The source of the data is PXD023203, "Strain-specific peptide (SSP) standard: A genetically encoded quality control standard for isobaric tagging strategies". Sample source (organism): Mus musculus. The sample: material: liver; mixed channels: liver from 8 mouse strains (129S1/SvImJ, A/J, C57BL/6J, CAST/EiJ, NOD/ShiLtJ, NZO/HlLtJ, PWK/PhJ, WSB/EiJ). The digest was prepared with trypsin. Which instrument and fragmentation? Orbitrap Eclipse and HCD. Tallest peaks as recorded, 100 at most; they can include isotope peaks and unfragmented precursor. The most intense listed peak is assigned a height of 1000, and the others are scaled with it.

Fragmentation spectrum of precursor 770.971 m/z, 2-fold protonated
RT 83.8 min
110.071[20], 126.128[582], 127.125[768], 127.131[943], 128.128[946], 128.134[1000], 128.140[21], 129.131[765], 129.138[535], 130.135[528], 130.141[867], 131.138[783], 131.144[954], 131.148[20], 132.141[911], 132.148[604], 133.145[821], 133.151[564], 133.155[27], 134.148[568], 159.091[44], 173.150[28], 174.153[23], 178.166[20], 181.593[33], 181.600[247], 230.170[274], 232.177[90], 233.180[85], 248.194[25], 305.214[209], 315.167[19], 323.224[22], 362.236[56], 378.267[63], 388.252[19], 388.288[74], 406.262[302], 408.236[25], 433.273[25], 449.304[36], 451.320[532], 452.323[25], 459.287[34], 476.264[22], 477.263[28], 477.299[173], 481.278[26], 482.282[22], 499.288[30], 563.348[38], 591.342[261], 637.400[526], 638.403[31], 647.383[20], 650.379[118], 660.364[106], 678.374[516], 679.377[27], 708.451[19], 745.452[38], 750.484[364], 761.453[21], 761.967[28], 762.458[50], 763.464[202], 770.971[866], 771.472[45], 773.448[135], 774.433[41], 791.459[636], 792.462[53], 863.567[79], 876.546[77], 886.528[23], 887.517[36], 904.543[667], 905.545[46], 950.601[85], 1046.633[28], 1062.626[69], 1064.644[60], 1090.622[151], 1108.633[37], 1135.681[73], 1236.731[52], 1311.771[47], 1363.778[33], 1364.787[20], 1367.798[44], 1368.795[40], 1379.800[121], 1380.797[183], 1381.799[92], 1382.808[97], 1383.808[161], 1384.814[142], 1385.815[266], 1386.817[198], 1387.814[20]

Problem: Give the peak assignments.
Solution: 451.320 y1 | 637.400 y2 | 750.484 y3 | 863.567 y4 | 950.601 y5 | 1064.644 y6 | 1135.681 y7 | 406.262 b1 | 477.299 b2 | 591.342 b3 | 678.374 b4 | 791.459 b5 | 904.543 b6 | 1090.622 b7 | 1046.633 y6-H2O | 459.287 b2-H2O | 660.364 b4-H2O | 773.448 b5-H2O | 774.433 b5-NH3 | 886.528 b6-H2O | 887.517 b6-NH3 | 378.267 a1 | 449.304 a2 | 563.348 a3 | 650.379 a4 | 763.464 a5 | 876.546 a6 | 1062.626 a7 | 761.967 precursor-H2O^2 | 762.458 precursor-NH3^2 | 770.971 precursor^2 | 315.167 int. NSL | 159.091 imm(W) | 305.214 whole tag | 126.128 reporter ion | 127.125 reporter ion | 127.131 reporter ion | 128.128 reporter ion | 128.134 reporter ion | 128.140 reporter ion | 129.131 reporter ion | 129.138 reporter ion | 130.135 reporter ion | 130.141 reporter ion | 131.138 reporter ion | 131.144 reporter ion | 131.148 reporter ion | 132.141 reporter ion | 132.148 reporter ion | 133.145 reporter ion | 133.151 reporter ion | 133.155 reporter ion | 134.148 reporter ion | 452.323 y1 13C | 638.403 y2 13C | 679.377 b4 13C | 771.472 precursor^2 13C | 792.462 b5 13C | 905.545 b6 13C

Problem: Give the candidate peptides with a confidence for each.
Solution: (tmtpro)-TANSLLWK(tmtpro)
Assignment confidence: 99%

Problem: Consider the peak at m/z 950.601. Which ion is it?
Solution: m/z 950.601: y5, the last 5 residues (SLLWK), charge 1+.

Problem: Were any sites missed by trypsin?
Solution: Missed cleavages: none.

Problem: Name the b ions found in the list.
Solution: b1, b2, b3, b4, b5, b6 and b7.

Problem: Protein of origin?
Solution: Carboxylesterase 1D (Ces1d, Q8VCT4), residues 375 to 382.